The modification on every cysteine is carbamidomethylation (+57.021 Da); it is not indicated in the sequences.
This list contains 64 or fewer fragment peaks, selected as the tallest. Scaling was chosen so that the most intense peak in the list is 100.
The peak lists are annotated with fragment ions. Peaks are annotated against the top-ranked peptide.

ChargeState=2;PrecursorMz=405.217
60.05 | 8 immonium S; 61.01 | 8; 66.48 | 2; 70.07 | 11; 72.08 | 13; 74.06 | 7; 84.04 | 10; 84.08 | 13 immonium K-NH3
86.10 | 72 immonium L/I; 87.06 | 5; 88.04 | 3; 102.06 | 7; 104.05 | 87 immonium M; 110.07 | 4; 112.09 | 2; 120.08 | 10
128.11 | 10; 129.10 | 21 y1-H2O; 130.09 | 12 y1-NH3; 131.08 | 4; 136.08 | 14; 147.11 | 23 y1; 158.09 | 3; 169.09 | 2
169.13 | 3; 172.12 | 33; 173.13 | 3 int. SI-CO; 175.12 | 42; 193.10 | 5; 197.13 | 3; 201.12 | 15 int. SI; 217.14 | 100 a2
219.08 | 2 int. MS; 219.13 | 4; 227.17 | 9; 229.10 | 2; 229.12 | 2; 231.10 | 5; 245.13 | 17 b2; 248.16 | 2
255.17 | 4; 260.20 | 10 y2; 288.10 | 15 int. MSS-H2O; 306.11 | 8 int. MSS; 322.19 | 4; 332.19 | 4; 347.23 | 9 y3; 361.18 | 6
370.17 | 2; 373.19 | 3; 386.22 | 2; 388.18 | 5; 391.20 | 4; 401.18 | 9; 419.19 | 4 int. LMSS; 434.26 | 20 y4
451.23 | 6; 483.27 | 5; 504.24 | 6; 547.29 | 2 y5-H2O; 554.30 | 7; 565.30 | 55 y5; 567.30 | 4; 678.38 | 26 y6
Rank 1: MLMSSIK
Match confidence: firm, 99%
Modified residues: none; Formula: C34H64N8O10S2; Taxon: Mus musculus; Neutral mass: 808.419 Da

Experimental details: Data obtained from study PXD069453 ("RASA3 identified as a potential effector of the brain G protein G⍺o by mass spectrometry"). Sample source (organism): Mus musculus. Sample details: material: whole brain lysate immunoprecipitate; treatment: anti-Gαo IP, GTPγS; dose: 100 µM nucleotide; extract: gel plug in-gel tryptic digest. The peptides result from digestion with trypsin. Instrument = Q Exactive Plus.